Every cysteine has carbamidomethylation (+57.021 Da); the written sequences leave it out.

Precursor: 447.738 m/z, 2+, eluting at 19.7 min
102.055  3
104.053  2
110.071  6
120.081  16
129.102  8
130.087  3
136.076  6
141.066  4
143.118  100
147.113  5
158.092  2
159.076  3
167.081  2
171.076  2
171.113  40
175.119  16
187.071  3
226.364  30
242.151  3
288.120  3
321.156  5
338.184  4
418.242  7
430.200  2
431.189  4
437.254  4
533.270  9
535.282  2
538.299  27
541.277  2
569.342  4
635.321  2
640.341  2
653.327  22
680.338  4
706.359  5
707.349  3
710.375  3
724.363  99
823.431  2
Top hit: AVADTVYR [99%]
Mods: none; Elemental formula: C39H63N11O13; Intensity explained: 74%; Cleavages seen: 7 of 7; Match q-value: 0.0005; Protein match: Unconventional myosin-Ic (MYO1C, O00159); Neutral mass: 893.461 Da; Termini: one end was not made by the enzyme; Order taken from the database: none
Peaks accounted for:
136.076,Y immonium
143.118,a2
158.092,y1-17
159.076,AD-28 internal
171.113,b2
175.119,y1
187.071,AD internal
242.151,b3
288.120,ADT internal
321.156,y2-17
338.184,y2
437.254,y3
538.299,y4
635.321,y5-18
653.327,y5
706.359,y6-18
724.363,y6
823.431,y7

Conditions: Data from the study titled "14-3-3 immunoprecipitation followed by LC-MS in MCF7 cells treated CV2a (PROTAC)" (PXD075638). Sample source (organism): Homo sapiens. Pan-14-3-3 antibody immunoprecipitation from 1 mg lysate on protein A/G magnetic beads, on-bead trypsin digestion, C18 desalting; nanoLC C18 50 cm, 68 min gradient, Orbitrap Exploris 480, DDA HCD positive mode. Recorded for this sample: strain: MCF7; material: cells; extract: pan-14-3-3 immunoprecipitation. Proteolysis: trypsin. Which instrument and fragmentation? Orbitrap Exploris 480 and HCD.